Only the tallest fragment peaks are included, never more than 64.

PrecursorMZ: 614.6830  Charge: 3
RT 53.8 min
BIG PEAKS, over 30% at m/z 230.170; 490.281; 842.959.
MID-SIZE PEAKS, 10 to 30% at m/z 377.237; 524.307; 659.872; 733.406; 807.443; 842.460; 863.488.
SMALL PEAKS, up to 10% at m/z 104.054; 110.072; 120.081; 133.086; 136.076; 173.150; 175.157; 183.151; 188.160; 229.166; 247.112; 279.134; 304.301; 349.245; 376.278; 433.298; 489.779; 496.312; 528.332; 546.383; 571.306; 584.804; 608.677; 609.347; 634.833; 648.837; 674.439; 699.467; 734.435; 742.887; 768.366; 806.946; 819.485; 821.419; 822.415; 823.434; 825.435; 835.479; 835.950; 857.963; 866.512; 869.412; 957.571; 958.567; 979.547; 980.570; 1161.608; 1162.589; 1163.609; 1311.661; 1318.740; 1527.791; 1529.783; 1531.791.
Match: unknown
Observed mass: 1841.027 Da

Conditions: This sample is of Rattus norvegicus origin. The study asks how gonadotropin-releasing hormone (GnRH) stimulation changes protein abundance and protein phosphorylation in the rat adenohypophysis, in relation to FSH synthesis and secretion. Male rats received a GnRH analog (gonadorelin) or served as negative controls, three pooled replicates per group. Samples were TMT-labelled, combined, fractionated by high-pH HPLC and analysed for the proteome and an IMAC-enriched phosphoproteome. Experimental condition: material: adenohypophysis; multiplexed conditions: negative control and GnRH (gonadorelin) treated. Proteins were cut into peptides with trypsin. Peptides were fragmented with HCD and the spectra were recorded on Q Exactive HF.